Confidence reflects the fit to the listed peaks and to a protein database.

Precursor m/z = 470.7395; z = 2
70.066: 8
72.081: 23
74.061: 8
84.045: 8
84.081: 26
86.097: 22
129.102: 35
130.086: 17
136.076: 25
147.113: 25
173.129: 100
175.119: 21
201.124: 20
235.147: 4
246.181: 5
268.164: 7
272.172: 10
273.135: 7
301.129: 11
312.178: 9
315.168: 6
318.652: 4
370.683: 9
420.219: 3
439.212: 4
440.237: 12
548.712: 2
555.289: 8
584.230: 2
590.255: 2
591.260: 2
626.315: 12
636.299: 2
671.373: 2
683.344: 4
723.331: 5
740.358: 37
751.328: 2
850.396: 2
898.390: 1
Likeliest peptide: TVNWQHR [99%]
Molecular formula: C41H61N15O11
Mass error: -3.2 ppm
Matched intensity: 57%
Bonds covered: 6 of 6
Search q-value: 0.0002
Organism: Mus musculus
Neutral mass: 939.464 Da
Order taken from the database: none
Identified fragments:
72.081: V immonium
74.061: a1
84.045: Q-17 immonium
173.129: a2
175.119: y1
201.124: b2
273.135: int. NW-28
301.129: int. NW
312.178: y2
315.168: b3
370.683: y5^2
420.219: y6^2
440.237: y3
626.315: y4
723.331: y5-17
740.358: y5

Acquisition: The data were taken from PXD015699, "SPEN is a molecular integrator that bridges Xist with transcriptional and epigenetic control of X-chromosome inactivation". Organism: Mus musculus. Experimental condition: material: nuclear extract; extract: GFP-trap immunoprecipitate. Protease used: trypsin. Spectra were acquired by HCD fragmentation; the instrument was Q Exactive HF-X.